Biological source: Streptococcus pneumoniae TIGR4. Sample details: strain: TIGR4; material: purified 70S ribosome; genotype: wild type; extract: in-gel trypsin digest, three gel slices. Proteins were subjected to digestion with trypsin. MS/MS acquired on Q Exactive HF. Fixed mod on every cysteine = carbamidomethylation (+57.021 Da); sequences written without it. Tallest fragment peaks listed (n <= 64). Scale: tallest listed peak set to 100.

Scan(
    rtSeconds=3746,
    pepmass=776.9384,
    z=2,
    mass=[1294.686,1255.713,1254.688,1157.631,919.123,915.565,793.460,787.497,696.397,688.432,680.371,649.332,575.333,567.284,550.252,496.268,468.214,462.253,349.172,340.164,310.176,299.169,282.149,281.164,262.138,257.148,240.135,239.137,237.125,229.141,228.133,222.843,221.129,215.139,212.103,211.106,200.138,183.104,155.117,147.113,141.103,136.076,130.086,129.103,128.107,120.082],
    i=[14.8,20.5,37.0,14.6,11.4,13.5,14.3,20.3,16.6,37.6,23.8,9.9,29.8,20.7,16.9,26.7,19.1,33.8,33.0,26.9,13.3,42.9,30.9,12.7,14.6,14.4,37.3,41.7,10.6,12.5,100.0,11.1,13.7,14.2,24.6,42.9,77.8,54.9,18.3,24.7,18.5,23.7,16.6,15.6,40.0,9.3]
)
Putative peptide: NLAPNQQVLILSDK
Posterior probability: 35%
Other candidates: NLAPNQQVILLSDK 30%; NLAPNQQVLLLSDK 30%
The sequence fits with Ile and with Leu.
Peak assignments under the best match: y1 (147.113); y2 (262.138); y3 (349.172); y4 (462.253); y5 (575.333); y6 (688.432); y7 (787.497); y8 (915.565); y10 (1157.631); y11 (1254.688); b2 (228.133); b3 (299.169); y1-H2O (129.103); y1-NH3 (130.086); b2-NH3 (211.106); b3-H2O (281.164); b3-NH3 (282.149); a2 (200.138); internal PN (212.103); internal PNQQV (567.284); internal PNQQVL (680.371)